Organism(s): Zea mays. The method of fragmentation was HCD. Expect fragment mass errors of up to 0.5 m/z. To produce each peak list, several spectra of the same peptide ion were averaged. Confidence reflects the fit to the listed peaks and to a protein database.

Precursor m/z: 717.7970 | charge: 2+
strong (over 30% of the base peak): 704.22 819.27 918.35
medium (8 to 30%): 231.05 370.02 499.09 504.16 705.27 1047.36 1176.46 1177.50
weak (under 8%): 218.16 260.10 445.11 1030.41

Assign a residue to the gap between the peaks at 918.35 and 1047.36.
The difference is 129.01, which corresponds to glutamate (E), residue mass 129.04.

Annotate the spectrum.
a2 231.05
b3-H2O 370.02
b4-H2O 499.09
y4 504.16
y6 704.22
y6 13C 705.27
y7 819.27
y8 918.35
y9-NH3 1030.41
y9 1047.36
y10 1176.46
y10 13C 1177.50

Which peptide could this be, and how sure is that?
EEEEVDAEEAER
Confidence: 99%
Alternative assignments: n/a

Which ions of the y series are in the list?
y4, y6, y7, y8, y9 and y10.

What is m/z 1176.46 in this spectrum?
m/z 1176.46, ion y10, the last 10 residues (EEVDAEEAER), charge 1+.